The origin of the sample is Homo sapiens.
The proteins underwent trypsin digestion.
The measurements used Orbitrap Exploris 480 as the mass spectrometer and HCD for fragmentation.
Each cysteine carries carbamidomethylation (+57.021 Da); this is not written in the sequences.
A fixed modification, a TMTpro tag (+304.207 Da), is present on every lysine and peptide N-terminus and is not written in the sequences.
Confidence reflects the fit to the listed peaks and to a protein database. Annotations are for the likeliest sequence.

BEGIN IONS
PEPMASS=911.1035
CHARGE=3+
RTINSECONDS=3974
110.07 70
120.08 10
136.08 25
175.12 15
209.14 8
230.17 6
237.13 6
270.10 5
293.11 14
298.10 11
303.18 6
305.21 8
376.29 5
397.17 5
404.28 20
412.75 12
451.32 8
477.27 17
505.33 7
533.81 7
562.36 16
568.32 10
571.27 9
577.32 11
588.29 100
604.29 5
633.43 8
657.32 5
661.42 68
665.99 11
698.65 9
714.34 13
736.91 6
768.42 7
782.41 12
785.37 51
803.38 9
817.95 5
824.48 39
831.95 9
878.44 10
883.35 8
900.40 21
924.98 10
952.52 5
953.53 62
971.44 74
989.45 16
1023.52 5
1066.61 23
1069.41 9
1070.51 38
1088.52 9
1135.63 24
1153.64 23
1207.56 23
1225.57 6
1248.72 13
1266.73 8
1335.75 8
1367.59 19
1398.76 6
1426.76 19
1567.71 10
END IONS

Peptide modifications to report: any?
Yes, as follows: phosphorylation on S17.

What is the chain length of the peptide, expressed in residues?
Its length is 22 residues.

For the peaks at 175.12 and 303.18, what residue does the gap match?
It works out to 128.06, which fits glutamine (Q) (residue mass 128.06).

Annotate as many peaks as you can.
175.12 (y1), 303.18 (y2), 588.29 (y5), 883.35 (y8), 1069.41 (y10), 404.28 (b1), 505.33 (b2), 562.36 (b3), 661.42 (b4), 824.48 (b5), 953.53 (b6), 1066.61 (b7), 1153.64 (b8), 1266.73 (b9), 1426.76 (b10), 782.41 (b11²⁺), 831.95 (b12²⁺), 924.98 (b14²⁺), 571.27 (y5-NH3), 657.32 (y6-H3PO4), 714.34 (y7-H3PO4), 785.37 (y8-H3PO4), 900.40 (y9-H3PO4), 971.44 (y10-H3PO4), 1070.51 (y11-H3PO4), 1207.56 (y12-H3PO4), 604.29 (y12-H3PO4²⁺), 1367.59 (y13-H3PO4), 1567.71 (y15-H3PO4), 1135.63 (b8-H2O), 1248.72 (b9-H2O), 1023.52 (b17-H3PO4²⁺), 376.29 (a1), 633.43 (a4), 1398.76 (a10), 878.44 (parent-H3PO4³⁺), 209.14 (int. HV-CO), 237.13 (int. HV), 270.10 (int. CH-CO), 293.11 (int. YE), 298.10 (int. CH), 397.17 (int. CHV), 110.07 (immonium H), 136.08 (immonium Y), 305.21 (cleaved tag)

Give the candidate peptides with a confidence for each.
* VTGVYELSLCHVADAGS[Phospho]PGMQR [99%]

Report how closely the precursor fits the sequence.
Theoretical m/z 911.1017; mass error +2.0 ppm.